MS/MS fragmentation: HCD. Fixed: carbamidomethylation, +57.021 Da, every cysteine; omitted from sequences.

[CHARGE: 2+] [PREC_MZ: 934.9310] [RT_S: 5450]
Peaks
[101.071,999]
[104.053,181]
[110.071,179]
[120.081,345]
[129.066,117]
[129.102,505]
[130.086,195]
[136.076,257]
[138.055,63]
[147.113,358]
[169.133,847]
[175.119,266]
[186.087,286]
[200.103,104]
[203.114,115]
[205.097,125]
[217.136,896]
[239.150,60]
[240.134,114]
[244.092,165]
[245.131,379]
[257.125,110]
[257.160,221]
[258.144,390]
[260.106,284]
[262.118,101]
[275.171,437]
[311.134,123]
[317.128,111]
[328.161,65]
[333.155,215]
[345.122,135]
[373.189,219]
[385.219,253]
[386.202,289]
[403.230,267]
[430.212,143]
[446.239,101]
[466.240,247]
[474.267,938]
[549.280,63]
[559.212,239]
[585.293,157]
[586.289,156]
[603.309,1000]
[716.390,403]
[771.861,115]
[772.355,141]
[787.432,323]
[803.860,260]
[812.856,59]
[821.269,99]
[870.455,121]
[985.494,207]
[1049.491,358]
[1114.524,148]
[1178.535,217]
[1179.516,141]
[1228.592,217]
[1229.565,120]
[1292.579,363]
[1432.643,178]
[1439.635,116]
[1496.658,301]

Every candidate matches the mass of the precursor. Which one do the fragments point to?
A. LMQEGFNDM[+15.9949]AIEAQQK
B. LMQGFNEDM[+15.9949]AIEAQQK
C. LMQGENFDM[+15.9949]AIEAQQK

(B)
Match counts for b and y ions: 12 for A, 16 for B and 14 for C.

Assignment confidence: near certain, 99%
What each peak is:
m/z 101.071: immonium Q
m/z 104.053: immonium M
m/z 120.081: immonium F
m/z 129.102: y1-H2O
m/z 130.086: y1-NH3
m/z 147.113: y1
m/z 186.087: int QG
m/z 200.103: int AQ
m/z 205.097: int GF
m/z 217.136: a2
m/z 244.092: int NE
m/z 245.131: b2
m/z 257.125: int QQ
m/z 257.160: y2-H2O
m/z 258.144: y2-NH3
m/z 260.106: int MQ
m/z 262.118: int FN
m/z 275.171: y2
m/z 317.128: int MQG
m/z 328.161: int AQQ
m/z 333.155: int QGF
m/z 373.189: b3
m/z 385.219: y3-H2O
m/z 386.202: y3-NH3
m/z 403.230: y3
m/z 430.212: b4
m/z 474.267: y4
m/z 585.293: y5-H2O
m/z 586.289: y5-NH3
m/z 603.309: y5
m/z 716.390: y6
m/z 787.432: y7
m/z 803.860: y14-H2O++
m/z 812.856: y14++
m/z 985.494: y9-CH4SO
m/z 1049.491: y9
m/z 1178.535: y10
m/z 1292.579: y11
m/z 1439.635: y12
m/z 1496.658: y13